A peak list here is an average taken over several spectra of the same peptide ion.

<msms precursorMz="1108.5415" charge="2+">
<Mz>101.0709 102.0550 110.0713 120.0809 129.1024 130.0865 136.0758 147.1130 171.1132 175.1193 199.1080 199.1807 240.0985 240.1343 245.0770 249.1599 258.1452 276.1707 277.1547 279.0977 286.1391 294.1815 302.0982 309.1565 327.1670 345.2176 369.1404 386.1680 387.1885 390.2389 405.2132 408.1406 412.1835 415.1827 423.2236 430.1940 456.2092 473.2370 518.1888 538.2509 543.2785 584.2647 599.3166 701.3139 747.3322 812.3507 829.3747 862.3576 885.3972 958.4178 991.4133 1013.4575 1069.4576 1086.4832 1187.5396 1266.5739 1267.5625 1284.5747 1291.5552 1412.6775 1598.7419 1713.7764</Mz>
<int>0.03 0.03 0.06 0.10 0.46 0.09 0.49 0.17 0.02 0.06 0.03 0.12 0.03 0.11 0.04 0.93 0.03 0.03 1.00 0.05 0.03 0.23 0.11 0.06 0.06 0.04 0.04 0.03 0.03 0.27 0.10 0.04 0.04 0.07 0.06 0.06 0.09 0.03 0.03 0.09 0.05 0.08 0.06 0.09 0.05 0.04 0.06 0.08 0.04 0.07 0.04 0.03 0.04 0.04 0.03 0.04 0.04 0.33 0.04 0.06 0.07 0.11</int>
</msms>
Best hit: YILLN(+0.98)GEKPTQEQYDEFK
Conf.: high, 99%
Alternatives: none found
Mods: deamidation on N5
Backbone bonds with an ion: 14 of 17
Protein match: Citrate synthase (gltA, P0ABH7)
Species: Escherichia coli
Residues whose order the peaks leave open: Y1-I2, G6-E7, P9-T10
Peak identities:
y1 147.1130
y2 294.1815
y3 423.2236
y4 538.2509
y5 701.3139
y6 829.3747
y7 958.4178
y8 1086.4832
y10 1284.5747
y11 1412.6775
y13 1598.7419
y14 1713.7764
b2 277.1547
b3 390.2389
y1-H2O 129.1024
y1-NH3 130.0865
y2-H2O 276.1707
y3-H2O 405.2132
y6-NH3 812.3507
y8-NH3 1069.4576
y10-H2O 1266.5739
a2 249.1599
internal PT-CO 171.1132
internal PT 199.1080
internal EK-H2O 240.1343
internal DE 245.0770
internal EK 258.1452
internal YD 279.0977
internal LN(+0.98)G 286.1391
internal N(+0.98)GE 302.0982
internal PTQ-H2O 309.1565
internal PTQ 327.1670
internal QEQ 386.1680
internal YDE 408.1406
internal LN(+0.98)GE 415.1827
internal N(+0.98)GEK 430.1940
internal PTQE 456.2092
internal PTQEQ 584.2647
internal PTQEQY 747.3322
immonium Q 101.0709
immonium E 102.0550
immonium F 120.0809
immonium Y 136.0758
y10-H2O isotope 1267.5625

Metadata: In terms of species, the sample is from Escherichia coli. Fragmentation method: HCD.